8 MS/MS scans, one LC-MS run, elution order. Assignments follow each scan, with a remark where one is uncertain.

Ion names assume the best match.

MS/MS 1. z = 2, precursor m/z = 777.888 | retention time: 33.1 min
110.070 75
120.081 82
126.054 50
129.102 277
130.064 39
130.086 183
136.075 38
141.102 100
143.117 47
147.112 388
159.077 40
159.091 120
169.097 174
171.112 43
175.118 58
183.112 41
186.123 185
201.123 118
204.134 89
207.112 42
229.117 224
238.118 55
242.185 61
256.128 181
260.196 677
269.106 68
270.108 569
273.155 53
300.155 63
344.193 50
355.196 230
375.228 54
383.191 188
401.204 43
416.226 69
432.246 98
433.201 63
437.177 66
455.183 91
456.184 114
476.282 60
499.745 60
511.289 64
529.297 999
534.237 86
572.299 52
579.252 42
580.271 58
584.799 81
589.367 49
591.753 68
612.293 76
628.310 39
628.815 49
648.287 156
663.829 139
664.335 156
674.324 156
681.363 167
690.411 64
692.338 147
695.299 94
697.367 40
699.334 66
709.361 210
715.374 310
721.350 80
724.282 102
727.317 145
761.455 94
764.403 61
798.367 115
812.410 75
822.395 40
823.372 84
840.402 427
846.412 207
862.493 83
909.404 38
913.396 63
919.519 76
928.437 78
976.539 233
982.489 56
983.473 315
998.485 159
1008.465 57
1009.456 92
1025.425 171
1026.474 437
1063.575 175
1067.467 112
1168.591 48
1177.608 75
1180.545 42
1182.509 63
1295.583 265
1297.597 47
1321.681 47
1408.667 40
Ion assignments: 110.070 immonium H, 129.102 y1-H2O, 130.086 y1-NH3, 147.112 y1, 159.077 AS internal, 159.091 immonium W, 201.123 a2, 229.117 b2, 242.185 y2-H2O, 260.196 y2, 269.106 HM internal, 270.108 PGD internal, 273.155 SK(+57.02) internal, 300.155 b3, 344.193 ASK(+57.02) internal, 375.228 y3, 383.191 PGDI internal, 432.246 y4, 455.183 HMW internal, 456.184 WPGD internal, 511.289 y5-H2O, 529.297 y5, 572.299 b5, 584.799 y9++, 628.310 y10++, 628.815 y10++ iso1, 648.287 b11++, 663.829 y11++, 664.335 y11++ iso1, 681.363 a6, 692.338 b6-NH3, 697.367 y6-H2O, 709.361 b6, 715.374 y6, 721.350 y12++, 812.410 a7, 822.395 b7-H2O, 823.372 b7-NH3, 840.402 b7, 846.412 y7, 983.473 y8, 998.485 a8, 1008.465 b8-H2O, 1009.456 b8-NH3, 1026.474 b8, 1168.591 y9, 1180.545 b10, 1295.583 b11, 1408.667 b12
Proposed peptide: LDASK(+57.02)HMWPGDIK (45%); else IDASK(+57.02)HMWPGDIK (45%)
The I/L forms fit the peaks equally well.
Precursor neutral mass: 1553.761 Da

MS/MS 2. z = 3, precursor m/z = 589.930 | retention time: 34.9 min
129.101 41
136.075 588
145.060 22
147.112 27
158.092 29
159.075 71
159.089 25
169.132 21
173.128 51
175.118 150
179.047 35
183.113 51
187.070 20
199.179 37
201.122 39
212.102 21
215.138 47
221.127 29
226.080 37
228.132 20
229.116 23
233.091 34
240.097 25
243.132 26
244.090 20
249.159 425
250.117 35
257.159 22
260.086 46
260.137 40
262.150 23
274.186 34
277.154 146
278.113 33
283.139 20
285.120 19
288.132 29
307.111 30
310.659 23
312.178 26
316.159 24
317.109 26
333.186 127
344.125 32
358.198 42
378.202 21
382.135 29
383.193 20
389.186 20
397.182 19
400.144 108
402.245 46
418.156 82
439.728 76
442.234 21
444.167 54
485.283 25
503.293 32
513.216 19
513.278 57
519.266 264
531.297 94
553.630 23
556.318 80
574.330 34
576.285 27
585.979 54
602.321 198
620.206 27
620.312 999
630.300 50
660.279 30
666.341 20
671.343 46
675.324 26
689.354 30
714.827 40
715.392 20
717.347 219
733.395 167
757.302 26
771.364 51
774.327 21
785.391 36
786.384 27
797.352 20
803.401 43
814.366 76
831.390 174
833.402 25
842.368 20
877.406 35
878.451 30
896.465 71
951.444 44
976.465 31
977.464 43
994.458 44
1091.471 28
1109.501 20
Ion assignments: 136.075 immonium Y, 158.092 y1-NH3, 159.075 b2, 175.118 y1, 257.159 y2-NH3, 260.086 SGD internal, 274.186 y2, 285.120 b4-H2O, 317.109 GSGD internal, 400.144 b5-H2O, 402.245 y3, 418.156 b5, 513.278 y4-H2O, 602.321 y5, 660.279 b7, 717.347 y6, 757.302 b8-NH3, 774.327 b8, 814.366 y7-NH3, 831.390 y7, 994.458 y8, 1091.471 y9-NH3
Proposed peptide: TGSGDIENYNDAT(+27.99)QVR (45%)
Precursor neutral mass: 1766.768 Da

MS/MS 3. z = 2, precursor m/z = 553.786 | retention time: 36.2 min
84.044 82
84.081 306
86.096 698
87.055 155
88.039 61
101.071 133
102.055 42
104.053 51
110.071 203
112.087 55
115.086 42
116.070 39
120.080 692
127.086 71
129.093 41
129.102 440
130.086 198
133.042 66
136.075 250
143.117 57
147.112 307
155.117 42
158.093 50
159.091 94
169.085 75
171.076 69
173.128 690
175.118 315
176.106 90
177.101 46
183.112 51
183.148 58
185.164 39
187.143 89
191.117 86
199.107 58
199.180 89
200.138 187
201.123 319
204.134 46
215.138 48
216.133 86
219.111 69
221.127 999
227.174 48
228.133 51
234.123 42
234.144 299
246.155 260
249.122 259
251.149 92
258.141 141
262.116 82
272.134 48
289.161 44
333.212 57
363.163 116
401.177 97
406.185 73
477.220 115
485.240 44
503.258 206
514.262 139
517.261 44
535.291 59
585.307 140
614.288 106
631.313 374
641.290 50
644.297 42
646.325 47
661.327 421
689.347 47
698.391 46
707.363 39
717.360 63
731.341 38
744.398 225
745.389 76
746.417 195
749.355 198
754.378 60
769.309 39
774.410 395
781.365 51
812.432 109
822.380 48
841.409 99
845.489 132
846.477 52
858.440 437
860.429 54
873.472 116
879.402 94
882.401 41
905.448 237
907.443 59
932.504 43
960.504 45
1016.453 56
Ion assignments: 84.044 immonium Q-NH3, 86.096 immonium L/I, 87.055 immonium N, 101.071 immonium Q, 112.087 immonium R-NH3, 120.080 immonium F, 158.093 y1-NH3, 175.118 y1, 221.127 a2, 249.122 b2, 272.134 y2-NH3, 289.161 y2, 363.163 b3, 485.240 y4-H2O, 503.258 y4, 614.288 y5-NH3, 631.313 y5, 744.398 y6, 841.409 y7-NH3, 858.440 y7
Proposed peptide: TFNIQS(+27.99)VNR (90%)
Formula: C47H75N15O16
Theoretical neutral mass: 1105.5516 Da
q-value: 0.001
Precursor neutral mass: 1105.557 Da

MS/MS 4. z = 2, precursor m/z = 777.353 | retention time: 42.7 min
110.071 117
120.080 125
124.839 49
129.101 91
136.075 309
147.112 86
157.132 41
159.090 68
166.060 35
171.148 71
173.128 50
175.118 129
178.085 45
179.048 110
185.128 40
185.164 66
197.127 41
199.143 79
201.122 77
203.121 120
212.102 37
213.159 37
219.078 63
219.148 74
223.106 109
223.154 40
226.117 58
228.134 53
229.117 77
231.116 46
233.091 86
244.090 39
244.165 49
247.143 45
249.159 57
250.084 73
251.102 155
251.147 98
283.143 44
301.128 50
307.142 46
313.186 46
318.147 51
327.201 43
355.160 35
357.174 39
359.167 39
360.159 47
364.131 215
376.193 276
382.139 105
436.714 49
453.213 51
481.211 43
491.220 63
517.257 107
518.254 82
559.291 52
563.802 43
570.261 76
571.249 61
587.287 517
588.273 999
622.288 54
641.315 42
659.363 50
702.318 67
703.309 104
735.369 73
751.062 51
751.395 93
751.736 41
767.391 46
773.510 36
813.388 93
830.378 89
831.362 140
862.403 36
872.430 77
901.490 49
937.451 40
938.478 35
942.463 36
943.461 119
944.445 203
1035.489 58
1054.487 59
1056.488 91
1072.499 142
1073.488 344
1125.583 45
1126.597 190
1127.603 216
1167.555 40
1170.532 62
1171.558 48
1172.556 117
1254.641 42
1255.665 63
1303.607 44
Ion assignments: 136.075 immonium Y, 175.118 y1, 223.106 a2, 233.091 b2-H2O, 251.102 b2, 318.147 SMV internal, 357.174 LQD internal, 359.167 y3-NH3, 360.159 MVE internal, 364.131 b3-H2O, 376.193 y3, 382.139 b3, 453.213 a4, 481.211 b4, 491.220 y4, 570.261 y5-H2O, 571.249 y5-NH3, 588.273 y5, 703.309 y6, 831.362 y7, 944.445 y8, 1073.488 y9, 1172.556 y10, 1303.607 y11
Proposed peptide: YSMVELQDPN(+0.98)SNR (85%)
Formula: C64H100N18O25S
Theoretical neutral mass: 1552.6828 Da
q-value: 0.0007
Precursor neutral mass: 1552.691 Da

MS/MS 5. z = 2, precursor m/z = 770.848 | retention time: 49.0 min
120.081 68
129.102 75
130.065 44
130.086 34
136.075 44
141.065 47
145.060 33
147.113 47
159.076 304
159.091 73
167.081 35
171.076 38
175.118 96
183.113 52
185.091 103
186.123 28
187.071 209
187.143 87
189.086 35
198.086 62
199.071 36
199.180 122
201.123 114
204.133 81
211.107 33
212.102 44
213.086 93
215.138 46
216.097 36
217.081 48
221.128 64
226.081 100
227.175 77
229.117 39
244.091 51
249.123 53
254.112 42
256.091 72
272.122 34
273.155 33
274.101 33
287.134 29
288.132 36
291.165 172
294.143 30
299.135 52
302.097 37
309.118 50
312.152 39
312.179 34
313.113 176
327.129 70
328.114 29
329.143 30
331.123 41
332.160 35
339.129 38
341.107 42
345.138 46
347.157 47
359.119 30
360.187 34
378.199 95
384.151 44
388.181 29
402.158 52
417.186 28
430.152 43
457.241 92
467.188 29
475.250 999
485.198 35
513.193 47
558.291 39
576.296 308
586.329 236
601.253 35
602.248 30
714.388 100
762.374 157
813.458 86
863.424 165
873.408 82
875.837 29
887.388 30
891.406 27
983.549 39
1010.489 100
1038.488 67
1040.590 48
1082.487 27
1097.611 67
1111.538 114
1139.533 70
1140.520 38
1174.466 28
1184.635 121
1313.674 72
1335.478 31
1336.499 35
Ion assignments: 120.081 immonium F, 129.102 y1-H2O, 130.086 y1-NH3, 145.060 SG internal, 147.113 y1, 159.076 a2, 159.091 immonium W, 167.081 PS-H2O internal, 185.091 PS internal, 186.123 y2-H2O, 187.071 b2, 198.086 ASG-H2O internal, 204.133 y2, 216.097 ASG internal, 221.128 FT-CO internal, 249.123 FT internal, 254.112 PSS-H2O internal, 256.091 b3-H2O, 272.122 PSS internal, 273.155 y3-H2O, 274.101 b3, 287.134 ASGA internal, 288.132 TW internal, 291.165 y3, 313.113 b4-H2O, 329.143 PSSG internal, 331.123 b4, 345.138 SGAT(+27.99) internal, 360.187 y4-H2O, 378.199 y4, 384.151 b5-H2O, 402.158 b5, 457.241 y5-H2O, 475.250 y5, 513.193 b6-H2O, 558.291 y6-H2O, 576.296 y6, 762.374 y7, 863.424 y8, 1010.489 y9, 1139.533 y10
Proposed peptide: DASGAT(+27.99)FTWTPSSGK (80%); else DASGATFT(+27.99)WTPSSGK (5%)
The doubt is over which residue is modified.
Precursor neutral mass: 1539.681 Da

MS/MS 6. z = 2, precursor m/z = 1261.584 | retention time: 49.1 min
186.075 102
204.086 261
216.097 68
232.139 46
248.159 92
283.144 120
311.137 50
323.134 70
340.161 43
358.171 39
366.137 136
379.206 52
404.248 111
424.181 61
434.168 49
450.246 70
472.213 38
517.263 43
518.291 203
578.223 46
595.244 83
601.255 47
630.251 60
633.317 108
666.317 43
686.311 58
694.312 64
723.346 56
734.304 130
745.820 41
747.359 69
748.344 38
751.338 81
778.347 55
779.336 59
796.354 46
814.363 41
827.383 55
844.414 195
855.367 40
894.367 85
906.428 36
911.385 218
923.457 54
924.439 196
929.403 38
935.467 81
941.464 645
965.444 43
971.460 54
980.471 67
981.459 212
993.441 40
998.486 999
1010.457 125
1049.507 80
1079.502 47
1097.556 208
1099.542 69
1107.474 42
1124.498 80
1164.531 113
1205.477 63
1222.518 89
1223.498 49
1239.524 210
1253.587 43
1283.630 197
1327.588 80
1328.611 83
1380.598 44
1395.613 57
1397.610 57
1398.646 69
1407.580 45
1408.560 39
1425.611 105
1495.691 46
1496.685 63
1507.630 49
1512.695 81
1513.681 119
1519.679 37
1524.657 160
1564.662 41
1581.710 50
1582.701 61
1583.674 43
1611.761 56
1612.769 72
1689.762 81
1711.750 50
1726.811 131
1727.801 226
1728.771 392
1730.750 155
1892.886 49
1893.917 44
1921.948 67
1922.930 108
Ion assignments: 248.159 y2, 283.144 a2, 311.137 b2, 358.171 GK(+57.02)D internal, 404.248 y4, 424.181 PPND internal, 472.213 NGK(+57.02)D internal, 518.291 y5, 595.244 PPNDNG internal, 633.317 y6, 747.359 y7, 748.344 y14-NH3++, 778.347 b6-H2O, 779.336 b6-NH3, 796.354 b6, 827.383 y8-NH3, 844.414 y8, 894.367 b7-NH3, 911.385 b7, 923.457 y9-H2O, 924.439 y9-NH3, 941.464 y9, 980.471 y10-H2O, 981.459 y10-NH3, 993.441 b8-NH3, 998.486 y10, 1010.457 b8, 1097.556 y11, 1107.474 b9-NH3, 1124.498 b9, 1239.524 b10, 1283.630 y12, 1397.610 a11, 1398.646 y13, 1407.580 b11-H2O, 1408.560 b11-NH3, 1425.611 b11, 1495.691 y14-NH3, 1496.685 y14-NH3 iso1, 1507.630 b12-NH3, 1512.695 y14, 1524.657 b12, 1564.662 b13-NH3, 1581.710 b13, 1582.701 b13 iso1, 1611.761 y15, 1612.769 y15 iso1, 1726.811 y16, 1727.801 y16 iso1, 1893.917 y17-H2O
Proposed peptide: YFENGK(+57.02)DVNDWVGPPNDNGVTK (65%); else YFE(+57.02)NGKDVNDWVGPPNDNGVTK (5%)
The doubt is over which residue is modified.
Precursor neutral mass: 2521.153 Da

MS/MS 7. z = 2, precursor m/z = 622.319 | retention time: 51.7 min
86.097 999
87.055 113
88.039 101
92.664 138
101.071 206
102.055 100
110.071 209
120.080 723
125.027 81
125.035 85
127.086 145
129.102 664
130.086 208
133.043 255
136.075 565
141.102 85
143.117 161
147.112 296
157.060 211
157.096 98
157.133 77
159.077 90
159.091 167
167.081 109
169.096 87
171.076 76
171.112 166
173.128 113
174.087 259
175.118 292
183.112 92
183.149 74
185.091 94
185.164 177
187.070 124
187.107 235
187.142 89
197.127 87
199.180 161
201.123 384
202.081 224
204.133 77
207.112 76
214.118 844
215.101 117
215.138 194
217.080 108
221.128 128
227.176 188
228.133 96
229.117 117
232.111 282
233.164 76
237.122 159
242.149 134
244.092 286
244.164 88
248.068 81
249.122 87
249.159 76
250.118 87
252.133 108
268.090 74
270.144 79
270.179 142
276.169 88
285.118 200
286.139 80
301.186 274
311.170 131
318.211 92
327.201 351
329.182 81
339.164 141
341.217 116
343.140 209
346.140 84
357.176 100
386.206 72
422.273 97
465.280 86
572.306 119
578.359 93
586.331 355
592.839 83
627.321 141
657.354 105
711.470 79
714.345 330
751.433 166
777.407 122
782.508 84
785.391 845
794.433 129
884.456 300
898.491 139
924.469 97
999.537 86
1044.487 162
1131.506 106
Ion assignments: 86.097 immonium L/I, 87.055 a1, 102.055 immonium E, 120.080 immonium F, 129.102 y1-H2O, 130.086 y1-NH3, 147.112 y1, 174.087 a2, 202.081 b2, 285.118 b3-H2O, 301.186 y2-NH3, 318.211 y2, 465.280 y3, 578.359 y4, 777.407 y6-NH3, 794.433 y6, 924.469 y7-NH3
Proposed peptide: NSTFSEIFK(+43.01)K (75%)
Precursor neutral mass: 1242.623 Da

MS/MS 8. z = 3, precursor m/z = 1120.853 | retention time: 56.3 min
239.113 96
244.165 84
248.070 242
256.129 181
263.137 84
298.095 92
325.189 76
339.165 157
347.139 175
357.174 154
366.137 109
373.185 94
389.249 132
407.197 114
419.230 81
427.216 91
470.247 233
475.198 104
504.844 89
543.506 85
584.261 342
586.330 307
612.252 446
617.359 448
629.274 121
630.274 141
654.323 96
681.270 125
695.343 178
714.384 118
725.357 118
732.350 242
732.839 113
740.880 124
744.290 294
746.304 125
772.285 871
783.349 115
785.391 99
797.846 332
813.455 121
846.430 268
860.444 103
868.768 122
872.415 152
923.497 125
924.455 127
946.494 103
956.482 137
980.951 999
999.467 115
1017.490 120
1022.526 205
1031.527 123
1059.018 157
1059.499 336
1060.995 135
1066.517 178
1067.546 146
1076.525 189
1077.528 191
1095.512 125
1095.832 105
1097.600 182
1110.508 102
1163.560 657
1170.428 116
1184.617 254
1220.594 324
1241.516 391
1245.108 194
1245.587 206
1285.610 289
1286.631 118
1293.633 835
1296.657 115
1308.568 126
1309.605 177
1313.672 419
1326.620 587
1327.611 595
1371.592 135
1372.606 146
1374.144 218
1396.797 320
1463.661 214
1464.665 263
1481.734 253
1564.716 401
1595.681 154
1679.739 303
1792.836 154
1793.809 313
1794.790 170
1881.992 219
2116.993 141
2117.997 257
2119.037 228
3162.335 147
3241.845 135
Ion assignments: 248.070 b2, 325.189 PQV internal, 347.139 b3, 373.185 PGFA internal, 389.249 y3, 475.198 b4, 584.261 a5, 612.252 b5, 617.359 y5, 714.384 y6-H2O, 732.350 y12++, 744.290 a6, 772.285 b6, 783.349 b14++, 846.430 y7, 1059.018 y18++, 1059.499 y9-NH3, 1076.525 y9, 1077.528 y9 iso1, 1163.560 y10, 1241.516 b11, 1245.108 y22++, 1293.633 y23++, 1309.605 y11-NH3, 1326.620 y11, 1463.661 y12, 1464.665 y12 iso1, 1564.716 y13, 1679.739 y14, 1792.836 y15, 1793.809 b16, 2116.993 y18, 2117.997 y18 iso1
Proposed peptide: SC(+57.02)VQHC(+57.02)PPGFAPQVLDTHYSTENDVETIR at M+3 (99%)
Formula: C143H217N41O49S2
Theoretical neutral mass: 3356.5190 Da
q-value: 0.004
Precursor neutral mass: 3359.537 Da (M+3 peak)

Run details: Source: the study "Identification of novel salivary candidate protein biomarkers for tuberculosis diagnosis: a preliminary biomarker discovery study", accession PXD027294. The sample material stems from Homo sapiens. Sample conditions: material: saliva. Cleaved with trypsin. Setup: Q Exactive, HCD.